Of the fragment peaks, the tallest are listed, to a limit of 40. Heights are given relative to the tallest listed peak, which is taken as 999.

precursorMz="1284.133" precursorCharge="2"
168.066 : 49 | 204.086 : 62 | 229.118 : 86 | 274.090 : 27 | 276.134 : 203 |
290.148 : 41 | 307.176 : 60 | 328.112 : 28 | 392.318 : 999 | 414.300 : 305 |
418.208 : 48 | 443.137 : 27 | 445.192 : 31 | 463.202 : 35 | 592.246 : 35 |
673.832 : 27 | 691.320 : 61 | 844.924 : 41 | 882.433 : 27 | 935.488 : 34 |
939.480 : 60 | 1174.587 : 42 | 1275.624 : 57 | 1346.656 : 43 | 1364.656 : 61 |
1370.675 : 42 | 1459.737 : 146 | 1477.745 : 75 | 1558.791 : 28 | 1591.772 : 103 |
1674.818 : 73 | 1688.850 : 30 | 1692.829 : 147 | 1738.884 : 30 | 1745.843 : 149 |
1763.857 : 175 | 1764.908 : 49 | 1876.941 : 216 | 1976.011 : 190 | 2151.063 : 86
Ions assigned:
mz,ion
1876.941,b18
276.134,int. FQ
1976.011,b19
1763.857,b17
1745.843,b17-H2O
1692.829,b16
1459.737,b14-H2O
1591.772,b15
229.118,y2-H2O
1477.745,b14
1674.818,b16-H2O
691.320,y6
1364.656,b13
1275.624,parent-NH3 2+
418.208,b4
1346.656,b13-H2O
290.148,b3
592.246,y5
463.202,y4
445.192,y4-H2O
1738.884,y16
673.832,b13-H2O 2+
882.433,b17 2+
Call: AAFQPEANPSHLTLNTALVESEDL, probable, 90%
Mods: none | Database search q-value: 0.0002 | Protein's organism: Homo sapiens | Neutral mass: 2566.251 Da

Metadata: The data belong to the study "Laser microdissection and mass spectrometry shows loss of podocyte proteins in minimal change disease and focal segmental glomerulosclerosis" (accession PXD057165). Sample source (organism): Homo sapiens. Conditions of this sample: material: kidney glomeruli (laser-microdissected, FFPE biopsy); clinical group: minimal change disease. Enzymatic digestion was performed using trypsin. What were the spectra measured on? Q Exactive.